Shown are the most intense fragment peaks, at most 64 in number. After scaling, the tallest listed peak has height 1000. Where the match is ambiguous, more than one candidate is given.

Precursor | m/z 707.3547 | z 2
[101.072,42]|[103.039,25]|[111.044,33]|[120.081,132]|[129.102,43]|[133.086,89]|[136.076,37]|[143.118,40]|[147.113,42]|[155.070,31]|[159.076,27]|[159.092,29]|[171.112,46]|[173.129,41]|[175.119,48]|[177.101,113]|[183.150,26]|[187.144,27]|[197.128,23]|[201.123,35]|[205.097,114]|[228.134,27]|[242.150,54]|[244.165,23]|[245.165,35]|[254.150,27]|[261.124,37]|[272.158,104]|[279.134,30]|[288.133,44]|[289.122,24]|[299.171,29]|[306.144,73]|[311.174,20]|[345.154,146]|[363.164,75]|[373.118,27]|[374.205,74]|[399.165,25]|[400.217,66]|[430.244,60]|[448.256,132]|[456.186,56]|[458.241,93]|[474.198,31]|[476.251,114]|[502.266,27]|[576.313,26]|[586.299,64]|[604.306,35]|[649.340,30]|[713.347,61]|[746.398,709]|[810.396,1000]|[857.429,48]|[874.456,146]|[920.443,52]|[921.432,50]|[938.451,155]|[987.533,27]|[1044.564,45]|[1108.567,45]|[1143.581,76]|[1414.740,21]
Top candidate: GFTGLQPPFFM(ox)R, probability 0.99
Modifications: oxidation on M11
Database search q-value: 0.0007
Protein match: Serine--tRNA ligase, cytoplasmic (At5g27470, Q39230)
Protein positions: 195-206
Residues the ladder does not order: G1-F2, P8-M11
Peak labels: 810.40 is y6 | 746.40 is y6-CH4SO | 938.45 is y7 | 874.46 is y7-CH4SO | 345.15 is b4-H2O | 120.08 is F immonium | 448.26 is a5 | 476.25 is b5 | 205.10 is b2 | 177.10 is a2 | 272.16 is internal TGL | 458.24 is b5-H2O | 363.16 is b4 | 306.14 is b3 | 400.22 is internal TGLQ | 586.30 is b6-H2O | 713.35 is y5 | 242.15 is internal LQ | 921.43 is y7-NH3 | 175.12 is y1 | 171.11 is internal GL | 1108.57 is y9 | 1044.56 is y9-CH4SO | 288.13 is b3-H2O | 101.07 is Q immonium | 143.12 is internal GL-CO | 604.31 is b6 | 649.34 is y5-CH4SO | 299.17 is internal GLQ | 254.15 is internal TGL-H2O | 159.08 is internal TG | 576.31 is a6

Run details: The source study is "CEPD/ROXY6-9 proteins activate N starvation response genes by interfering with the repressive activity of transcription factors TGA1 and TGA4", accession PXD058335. The sample was prepared from Arabidopsis thaliana. The sample: strain: Col-0; material: root; treatment: biotin 150 µM, 1 h; extract: streptavidin pull-down of biotinylated proteins. Peptides were generated by digestion with trypsin. Mass spectrometer used: Q Exactive HF. Fragments with a clear isotope pattern were recalculated as singly charged ions.